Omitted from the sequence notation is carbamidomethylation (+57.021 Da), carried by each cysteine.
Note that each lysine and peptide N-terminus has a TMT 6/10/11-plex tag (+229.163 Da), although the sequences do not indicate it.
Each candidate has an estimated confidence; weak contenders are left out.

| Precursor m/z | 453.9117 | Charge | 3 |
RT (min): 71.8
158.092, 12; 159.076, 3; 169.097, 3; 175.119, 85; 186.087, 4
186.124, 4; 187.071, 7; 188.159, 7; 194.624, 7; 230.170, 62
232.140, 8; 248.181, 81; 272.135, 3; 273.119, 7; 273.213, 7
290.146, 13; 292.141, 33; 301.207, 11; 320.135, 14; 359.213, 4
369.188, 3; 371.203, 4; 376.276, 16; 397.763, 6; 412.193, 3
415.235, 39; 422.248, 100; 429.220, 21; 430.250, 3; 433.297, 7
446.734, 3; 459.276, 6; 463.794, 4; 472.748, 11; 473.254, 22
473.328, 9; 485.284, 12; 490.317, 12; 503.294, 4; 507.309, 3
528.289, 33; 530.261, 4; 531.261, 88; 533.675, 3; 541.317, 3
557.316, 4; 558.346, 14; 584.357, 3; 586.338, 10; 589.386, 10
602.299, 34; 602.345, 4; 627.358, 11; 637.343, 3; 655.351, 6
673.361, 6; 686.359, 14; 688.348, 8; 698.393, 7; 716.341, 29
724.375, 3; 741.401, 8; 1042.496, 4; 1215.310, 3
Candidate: ADDANVVRDR
Confidence: firm, 99%
Could also be: none
Modifications: only the fixed ones
Theoretical neutral mass: 1358.7105 Da
Backbone bonds with an ion: 7 of 9
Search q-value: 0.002
From protein: Collagen alpha-1(I) chain (COL1A1, P02452)
Residues: 1218-1227
Neutral mass: 1358.713 Da
Residues the ladder does not order: V6-R8
Ions assigned:
158.092, 12 "y1-NH3"; 159.076, 3 "internal DA-CO"; 169.097, 3 "unknown"; 175.119, 85 "y1"; 186.087, 4 "internal AN"
186.124, 4 "unknown"; 187.071, 7 "internal DA"; 188.159, 7 "unknown"; 194.624, 7 "unknown"; 230.170, 62 "whole tag"
232.140, 8 "unknown"; 248.181, 81 "unknown"; 272.135, 3 "y2-H2O"; 273.119, 7 "y2-NH3"; 273.213, 7 "a1"
290.146, 13 "y2"; 292.141, 33 "unknown"; 301.207, 11 "b1"; 320.135, 14 "unknown"; 359.213, 4 "unknown"
369.188, 3 "unknown"; 371.203, 4 "y6-NH3^2"; 376.276, 16 "unknown"; 397.763, 6 "unknown"; 412.193, 3 "unknown"
415.235, 39 "y7^2"; 422.248, 100 "unknown"; 429.220, 21 "y3-NH3"; 430.250, 3 "unknown"; 433.297, 7 "unknown"
446.734, 3 "unknown"; 459.276, 6 "unknown"; 463.794, 4 "unknown"; 472.748, 11 "y8^2"; 473.254, 22 "unknown"
473.328, 9 "unknown"; 485.284, 12 "unknown"; 490.317, 12 "unknown"; 503.294, 4 "unknown"; 507.309, 3 "unknown"
528.289, 33 "y4-NH3"; 530.261, 4 "y9^2"; 531.261, 88 "b3"; 533.675, 3 "unknown"; 541.317, 3 "unknown"
557.316, 4 "unknown"; 558.346, 14 "unknown"; 584.357, 3 "unknown"; 586.338, 10 "unknown"; 589.386, 10 "unknown"
602.299, 34 "b4"; 602.345, 4 "unknown"; 627.358, 11 "y5-NH3"; 637.343, 3 "unknown"; 655.351, 6 "unknown"
673.361, 6 "unknown"; 686.359, 14 "unknown"; 688.348, 8 "a5"; 698.393, 7 "unknown"; 716.341, 29 "b5"
724.375, 3 "unknown"; 741.401, 8 "y6-NH3"; 1042.496, 4 "y9-NH3"; 1215.310, 3 "unknown"

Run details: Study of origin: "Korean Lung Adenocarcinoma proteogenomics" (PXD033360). The specimen is from Homo sapiens. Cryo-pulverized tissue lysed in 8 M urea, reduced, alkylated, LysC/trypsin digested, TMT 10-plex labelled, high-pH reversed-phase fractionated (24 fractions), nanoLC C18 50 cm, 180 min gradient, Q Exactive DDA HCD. Sample conditions: material: lung tissue; clinical group: never-smoker lung adenocarcinoma without EGFR or ALK alteration; extract: tryptic peptides, high-pH reversed-phase fraction, global proteome; fraction: 5. Cleaved with trypsin. The fragmentation method was HCD, and the measurements were made on Q Exactive.